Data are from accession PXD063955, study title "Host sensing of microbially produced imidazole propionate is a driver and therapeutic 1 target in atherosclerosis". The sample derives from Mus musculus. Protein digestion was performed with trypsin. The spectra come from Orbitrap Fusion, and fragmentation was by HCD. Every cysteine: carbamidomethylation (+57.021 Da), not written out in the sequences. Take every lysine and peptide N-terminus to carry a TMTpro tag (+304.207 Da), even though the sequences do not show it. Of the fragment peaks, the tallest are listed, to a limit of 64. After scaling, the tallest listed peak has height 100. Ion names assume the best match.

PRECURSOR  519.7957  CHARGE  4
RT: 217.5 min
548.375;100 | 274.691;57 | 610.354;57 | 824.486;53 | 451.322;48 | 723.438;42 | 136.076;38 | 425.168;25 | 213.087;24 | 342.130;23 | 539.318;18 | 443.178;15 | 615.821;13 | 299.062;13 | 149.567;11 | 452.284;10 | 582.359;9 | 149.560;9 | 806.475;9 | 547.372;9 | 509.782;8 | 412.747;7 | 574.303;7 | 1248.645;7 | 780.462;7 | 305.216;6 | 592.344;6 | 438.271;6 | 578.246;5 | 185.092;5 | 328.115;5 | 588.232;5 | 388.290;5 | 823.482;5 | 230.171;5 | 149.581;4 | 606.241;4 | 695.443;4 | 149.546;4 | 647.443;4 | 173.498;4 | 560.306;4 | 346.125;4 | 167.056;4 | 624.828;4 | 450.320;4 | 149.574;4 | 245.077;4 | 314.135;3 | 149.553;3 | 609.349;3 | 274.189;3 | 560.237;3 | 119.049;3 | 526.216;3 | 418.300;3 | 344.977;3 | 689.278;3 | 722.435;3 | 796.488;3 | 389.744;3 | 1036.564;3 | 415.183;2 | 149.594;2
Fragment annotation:
* 451.322 = y1
* 548.375 = y2
* 274.691 = y2++
* 647.443 = y3
* 452.284 = b1
* 539.318 = b2
* 610.354 = b3
* 723.438 = b4
* 824.486 = b5
* 1036.564 = b7
* 592.344 = b3-H2O
* 806.475 = b5-H2O
* 1248.645 = b9-H2O
* 582.359 = a3
* 695.443 = a4
* 796.488 = a5
* 185.092 = PD-CO internal
* 213.087 = PD internal
* 245.077 = DE internal
* 314.135 = TPD internal
* 328.115 = DET-H2O internal
* 342.130 = PDE internal
* 346.125 = DET internal
* 443.178 = TPDE internal
* 606.241 = PDETY internal
* 136.076 = Y immonium
* 305.216 = cleaved tag
Suggested sequence: FSALTPDETYVPK
Probability correct: 0.99
Alternative assignments: none found
Elemental formula: C84[13C]14H152N16[15N]4O28
Monoisotopic mass: 2075.1436 Da
Mass error: +4.9 ppm
Bond coverage: 9 of 12
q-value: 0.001
Protein: Albumin (ALB, P02769)
Position in protein: 511-523
Specificity: one end was not made by the enzyme
Stretches of unproven order: P6-D7, E8-Y10